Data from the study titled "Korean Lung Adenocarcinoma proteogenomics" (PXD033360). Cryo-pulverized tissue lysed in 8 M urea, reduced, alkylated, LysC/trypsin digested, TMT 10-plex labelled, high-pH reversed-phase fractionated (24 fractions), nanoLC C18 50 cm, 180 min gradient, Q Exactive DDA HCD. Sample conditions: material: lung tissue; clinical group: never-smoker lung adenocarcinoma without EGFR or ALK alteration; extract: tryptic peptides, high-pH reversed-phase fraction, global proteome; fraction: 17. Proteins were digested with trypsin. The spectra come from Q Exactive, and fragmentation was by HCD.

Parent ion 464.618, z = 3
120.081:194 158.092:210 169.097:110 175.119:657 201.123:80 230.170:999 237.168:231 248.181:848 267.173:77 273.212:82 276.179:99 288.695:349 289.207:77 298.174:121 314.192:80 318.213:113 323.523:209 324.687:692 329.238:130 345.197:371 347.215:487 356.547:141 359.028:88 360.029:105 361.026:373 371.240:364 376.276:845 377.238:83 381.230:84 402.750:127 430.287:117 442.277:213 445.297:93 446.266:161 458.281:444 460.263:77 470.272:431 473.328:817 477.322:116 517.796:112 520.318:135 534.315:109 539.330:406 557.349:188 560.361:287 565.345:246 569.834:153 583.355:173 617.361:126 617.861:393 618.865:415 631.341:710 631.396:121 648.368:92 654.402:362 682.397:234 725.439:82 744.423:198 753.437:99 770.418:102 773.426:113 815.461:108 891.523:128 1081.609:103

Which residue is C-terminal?
The residue is lysine (K).

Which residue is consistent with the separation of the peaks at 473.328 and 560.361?
Spacing 87.033 -> serine (S), residue mass 87.032.

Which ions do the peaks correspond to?
120.081,imm. F
230.170,intact tag
237.168,y2^2+
267.173,b2^2+
324.687,b3^2+
376.276,y1
377.238,b1
381.230,b4^2+
460.263,b6^2+
473.328,y2
560.361,y3
631.341,b3-17
631.396,y4
648.368,b3
744.423,b4-17
815.461,b5-17

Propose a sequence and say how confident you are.
(+229.16)-FRDIASPK(+229.16)
How sure: very strong

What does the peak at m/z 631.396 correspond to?
The peak at m/z 631.396 is y4: the last 4 residues (ASPK), charge 1+.